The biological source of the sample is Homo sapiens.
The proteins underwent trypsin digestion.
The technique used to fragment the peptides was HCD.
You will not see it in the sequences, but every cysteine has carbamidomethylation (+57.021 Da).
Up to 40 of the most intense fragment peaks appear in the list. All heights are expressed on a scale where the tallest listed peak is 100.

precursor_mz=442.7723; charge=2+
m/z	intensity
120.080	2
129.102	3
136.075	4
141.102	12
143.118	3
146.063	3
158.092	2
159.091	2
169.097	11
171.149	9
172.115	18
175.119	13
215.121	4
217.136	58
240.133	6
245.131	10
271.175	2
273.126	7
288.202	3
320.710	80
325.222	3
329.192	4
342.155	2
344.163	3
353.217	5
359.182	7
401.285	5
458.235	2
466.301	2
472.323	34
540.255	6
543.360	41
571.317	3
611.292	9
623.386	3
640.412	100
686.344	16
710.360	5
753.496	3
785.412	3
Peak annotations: 175.119: y1 +R; 288.202: y2 +L; 401.285: y3 +L; 472.323: y4 +A; 543.360: y5 +A; 640.412: y6 +P; 320.710: y6^2; 753.496: y7 +L; 245.131: b2 +ML; 158.092: y1-17; 271.175: y2-17; 623.386: y6-17; 217.136: a2; 141.102: internal-PA-28; 169.097: internal-PA; 240.133: internal-PAA; 353.217: internal-LPAA; 466.301: internal-PAALL
Putative peptide: MLPAALLR
Confidence: near certain, 99%
PTMs: none
Molecular formula: C40H73N11O9S
Calculated mass: 883.5313 Da
Mass error: -1.5 ppm
Intensity explained: 77%
Cleavages seen: 7 of 7
Taxon: Homo sapiens
Neutral mass: 883.530 Da
Order not fixed by the main ion series: none